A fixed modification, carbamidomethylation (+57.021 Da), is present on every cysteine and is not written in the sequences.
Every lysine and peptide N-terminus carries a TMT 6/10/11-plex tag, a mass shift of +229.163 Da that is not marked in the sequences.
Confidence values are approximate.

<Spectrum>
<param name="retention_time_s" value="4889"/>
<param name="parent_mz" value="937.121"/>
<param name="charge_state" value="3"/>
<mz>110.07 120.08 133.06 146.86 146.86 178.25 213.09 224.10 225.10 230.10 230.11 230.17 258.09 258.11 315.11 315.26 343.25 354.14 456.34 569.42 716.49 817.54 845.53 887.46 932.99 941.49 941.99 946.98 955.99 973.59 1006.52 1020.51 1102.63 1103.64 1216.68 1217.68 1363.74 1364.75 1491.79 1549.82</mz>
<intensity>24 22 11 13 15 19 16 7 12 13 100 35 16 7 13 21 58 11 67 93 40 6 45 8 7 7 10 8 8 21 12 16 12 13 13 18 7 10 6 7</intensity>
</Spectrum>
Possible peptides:
1. IIIFEQENFQGHSHELNGPCPN (prob. 0.99)
Elemental formula: C121[13C]4H186N33[15N]O38S
Theoretical neutral mass: 2808.3493 Da
Share of listed intensity explained: 85%
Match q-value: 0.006
Cleavage: one end was not made by the enzyme
Marked peaks:
y1: 133.06
y2: 230.11
b1: 343.25
b2: 456.34
b3: 569.42
b4: 716.49
b5: 845.53
b6: 973.59
b7: 1102.63
b8: 1216.68
b9: 1363.74
b10: 1491.79
y2-NH3: 213.09
b14-NH3(2+): 946.98
a1: 315.26
a5: 817.54
int. HS: 225.10
int. PC-CO: 230.10
int. PC: 258.09
int. EQ: 258.11
int. GPC: 315.11
int. SHE: 354.14
Imm-H: 110.07
Imm-F: 120.08
whole tag: 230.17
b7+i: 1103.64
b8+i: 1217.68
b9+i: 1364.75

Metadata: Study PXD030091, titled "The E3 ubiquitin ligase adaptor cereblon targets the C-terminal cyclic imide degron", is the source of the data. Species listed for the study: Homo sapiens and Bos taurus. The study maps C-terminal cyclic imide post-translational modifications in proteins and tests whether the E3 ligase adaptor cereblon recognises them as degrons. Proteomes of tissues (red blood cells, bovine lens) and human cell lines were profiled by TMT-labelled quantitative proteomics to see how cereblon regulates these modifications globally. Sample details: material: eye lens; extract: tryptic peptides, high-pH reversed-phase fraction; fraction: 4. The digesting enzyme was trypsin. Run on Orbitrap Fusion Lumos, fragmented with HCD.